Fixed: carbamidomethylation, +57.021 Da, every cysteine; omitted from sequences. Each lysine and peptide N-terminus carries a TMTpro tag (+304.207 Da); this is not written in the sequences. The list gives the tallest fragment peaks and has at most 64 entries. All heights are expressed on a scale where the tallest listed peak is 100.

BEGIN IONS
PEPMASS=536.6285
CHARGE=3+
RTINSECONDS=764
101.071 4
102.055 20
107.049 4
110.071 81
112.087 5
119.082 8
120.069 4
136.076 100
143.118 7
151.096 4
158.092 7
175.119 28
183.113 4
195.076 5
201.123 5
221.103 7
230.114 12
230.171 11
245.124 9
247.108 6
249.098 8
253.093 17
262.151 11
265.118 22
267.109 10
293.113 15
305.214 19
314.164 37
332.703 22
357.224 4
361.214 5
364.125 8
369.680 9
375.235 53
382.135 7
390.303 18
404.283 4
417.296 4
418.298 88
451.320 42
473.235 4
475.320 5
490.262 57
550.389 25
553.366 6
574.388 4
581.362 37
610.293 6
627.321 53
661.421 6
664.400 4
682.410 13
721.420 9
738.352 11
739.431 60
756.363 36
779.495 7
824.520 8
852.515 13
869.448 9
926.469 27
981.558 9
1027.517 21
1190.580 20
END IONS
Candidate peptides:
1. LYTGLEHDLSR (prob. 99%)
Mods: only the fixed ones
Formula: C65[13C]7H115N17[15N]2O22
Precursor mass error: -0.2 ppm
Matched intensity: 83%
Cleavages seen: 10 of 10
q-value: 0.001
From protein: Proteasome activator complex subunit 4 (Psme4, Q5SSW2)
Protein positions: 851-861
Measured neutral mass: 1606.864 Da
Residues the ladder does not order: none
Fragment assignments:
175.119 → y1 +R
262.151 → y2 +S
375.235 → y3 +L
490.262 → y4 +D
627.321 → y5 +H
314.164 → y5 2+
756.363 → y6 +E
869.448 → y7 +L
926.469 → y8 +G
1027.517 → y9 +T
1190.580 → y10 +Y
418.298 → b1 +L
581.362 → b2 +Y
682.410 → b3 +T
739.431 → b4 +G
852.515 → b5 +L
981.558 → b6 +E
158.092 → y1-NH3
245.124 → y2-NH3
357.224 → y3-H2O
473.235 → y4-NH3
610.293 → y5-NH3
738.352 → y6-H2O
369.680 → y6-H2O 2+
664.400 → b3-H2O
721.420 → b4-H2O
390.303 → a1
553.366 → a2
824.520 → a5
183.113 → int(LS-H2O)
201.123 → int(LS)
247.108 → int(YT-H2O)
249.098 → int(EH-H2O)
253.093 → int(HD)
265.118 → int(YT)
267.109 → int(EH)
364.125 → int(EHD-H2O)
382.135 → int(EHD)
102.055 → imm E
110.071 → imm H
112.087 → imm R-NH3
136.076 → imm Y
305.214 → intact tag

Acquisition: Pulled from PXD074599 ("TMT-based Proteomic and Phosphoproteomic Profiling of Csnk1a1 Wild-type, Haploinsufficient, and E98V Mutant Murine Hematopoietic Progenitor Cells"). Taxonomy: Mus musculus. SDS lysis, PAC/SP3 Lys-C/trypsin digestion, TMTpro 16-plex labelling and pooling, Ti-IMAC phosphoenrichment, high-pH fractionation (46 proteome or 12 phospho fractions), Evosep One 60 SPD, Orbitrap Exploris 480 positive Top10 DDA with HCD. Experimental condition: material: hematopoietic progenitor cells; extract: total proteome; mixed genotypes: Csnk1a1 wild type, heterozygous floxed, haploinsufficient, E98V mutant; fraction: 28. Proteolytic enzyme: trypsin. Precursors were fragmented using HCD; instrument: Orbitrap Exploris 480.